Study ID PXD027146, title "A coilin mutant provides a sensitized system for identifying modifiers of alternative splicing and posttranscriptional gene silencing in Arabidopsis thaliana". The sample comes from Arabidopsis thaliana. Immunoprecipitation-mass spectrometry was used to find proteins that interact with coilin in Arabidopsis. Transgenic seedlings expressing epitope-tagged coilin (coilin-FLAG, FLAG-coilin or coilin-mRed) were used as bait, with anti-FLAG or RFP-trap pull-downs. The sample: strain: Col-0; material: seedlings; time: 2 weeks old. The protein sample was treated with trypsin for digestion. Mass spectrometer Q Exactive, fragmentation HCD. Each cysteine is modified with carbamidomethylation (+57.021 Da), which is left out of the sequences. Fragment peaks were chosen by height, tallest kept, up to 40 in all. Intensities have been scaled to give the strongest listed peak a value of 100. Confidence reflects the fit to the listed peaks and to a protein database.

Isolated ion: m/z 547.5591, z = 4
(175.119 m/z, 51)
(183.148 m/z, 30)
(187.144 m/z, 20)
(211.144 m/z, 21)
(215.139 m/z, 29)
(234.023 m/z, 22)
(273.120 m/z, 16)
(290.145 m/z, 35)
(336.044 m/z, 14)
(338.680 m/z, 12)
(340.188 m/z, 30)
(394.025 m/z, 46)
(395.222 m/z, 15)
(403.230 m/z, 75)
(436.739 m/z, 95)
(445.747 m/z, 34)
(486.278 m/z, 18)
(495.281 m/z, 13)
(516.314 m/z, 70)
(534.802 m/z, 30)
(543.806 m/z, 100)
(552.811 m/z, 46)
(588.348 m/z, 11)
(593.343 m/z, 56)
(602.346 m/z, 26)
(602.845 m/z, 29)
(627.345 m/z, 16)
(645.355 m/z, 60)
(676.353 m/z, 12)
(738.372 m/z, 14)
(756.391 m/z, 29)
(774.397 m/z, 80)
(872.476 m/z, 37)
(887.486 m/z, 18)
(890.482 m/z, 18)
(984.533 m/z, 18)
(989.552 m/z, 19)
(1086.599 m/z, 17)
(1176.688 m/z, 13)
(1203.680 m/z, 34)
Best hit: LTPGRHVELTVPLEELIDR, probability 0.99
PTMs: none
Molecular formula: C97H163N27O30
Calculated monoisotopic mass: 2186.2059 Da
Matched intensity: 83%
Bonds covered: 11 of 18
Annotated peaks: y1 at 175.119, internal PL-CO at 183.148, a2 at 187.144, internal PL at 211.144, b2 at 215.139, y2-NH3 at 273.120, y2 at 290.145, internal PLE at 340.188, y3 at 403.230, b8-H2O 2+ at 436.739, b8 2+ at 445.747, y4 at 516.314, b10-H2O 2+ at 543.806, b10 2+ at 552.811, b11-H2O 2+ at 593.343, b11 2+ at 602.346, b11 2+ iso1 at 602.845, y5-H2O at 627.345, y5 at 645.355, internal PGRHVE at 676.353, y6-H2O at 756.391, y6 at 774.397, b8-H2O at 872.476, y7 at 887.486, b8 at 890.482, y8 at 984.533, b10-H2O at 1086.599, b11 at 1203.680